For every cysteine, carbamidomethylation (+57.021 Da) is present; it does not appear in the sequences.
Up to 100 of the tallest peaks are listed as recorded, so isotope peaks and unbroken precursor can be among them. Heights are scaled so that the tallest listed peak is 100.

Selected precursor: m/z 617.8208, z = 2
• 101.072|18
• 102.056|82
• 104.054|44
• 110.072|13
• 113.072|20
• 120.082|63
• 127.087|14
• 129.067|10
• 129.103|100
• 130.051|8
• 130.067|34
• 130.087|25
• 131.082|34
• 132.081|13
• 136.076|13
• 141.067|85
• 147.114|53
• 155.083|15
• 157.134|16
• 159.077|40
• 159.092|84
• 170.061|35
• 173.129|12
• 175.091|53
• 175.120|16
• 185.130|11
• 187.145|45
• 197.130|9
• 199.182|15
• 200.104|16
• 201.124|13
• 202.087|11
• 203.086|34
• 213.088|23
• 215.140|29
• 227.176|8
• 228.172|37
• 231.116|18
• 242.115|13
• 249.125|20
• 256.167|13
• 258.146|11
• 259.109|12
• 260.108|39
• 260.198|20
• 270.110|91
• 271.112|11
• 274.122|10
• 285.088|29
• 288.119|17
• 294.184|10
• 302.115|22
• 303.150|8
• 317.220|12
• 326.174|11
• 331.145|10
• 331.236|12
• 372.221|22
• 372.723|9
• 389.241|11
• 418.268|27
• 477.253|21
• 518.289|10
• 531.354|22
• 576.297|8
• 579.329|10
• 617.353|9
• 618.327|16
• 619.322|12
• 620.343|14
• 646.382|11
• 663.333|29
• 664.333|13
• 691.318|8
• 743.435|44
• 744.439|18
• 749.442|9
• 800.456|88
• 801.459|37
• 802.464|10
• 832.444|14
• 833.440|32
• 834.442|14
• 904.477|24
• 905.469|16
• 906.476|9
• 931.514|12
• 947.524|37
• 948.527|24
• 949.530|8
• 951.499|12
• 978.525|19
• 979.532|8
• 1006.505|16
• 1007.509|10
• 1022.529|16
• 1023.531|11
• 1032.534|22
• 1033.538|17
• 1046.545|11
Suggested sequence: GTEFGPDLSALK
Assignment confidence: very strong, 99%
Runners-up: n/a
Mods: none
Formula: C55H87N13O19
Mass error: +2.4 ppm
Share of listed intensity explained: 43%
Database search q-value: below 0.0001
Source protein: Sec63 complex subunit (SEC72, Q59SJ2)
Organism: Candida albicans
Order not fixed by the main ion series: G1-T2
Labelled peaks:
147.114  y1
260.198  y2
331.236  y3
418.268  y4
531.354  y5
646.382  y6
743.435  y7
372.221  y7 2+
800.456  y8
947.524  y9
159.077  b2
288.119  b3
129.103  y1-H2O
130.087  y1-NH3
141.067  b2-H2O
270.110  b3-H2O
131.082  a2
326.174  internal PDL
102.056  immonium E
120.082  immonium F
271.112  b3-H2O M+1
372.723  y7 2+ M+1
744.439  y7 M+1
801.459  y8 M+1
802.464  y8 M+2
948.527  y9 M+1
949.530  y9 M+2

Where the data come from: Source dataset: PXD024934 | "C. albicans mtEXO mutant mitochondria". Sample species: Candida albicans. The sample: material: isolated mitochondria; extract: FASP trypsin digest. Peptides were generated by digestion with trypsin. Spectra were acquired by HCD fragmentation; the instrument was LTQ Orbitrap Elite.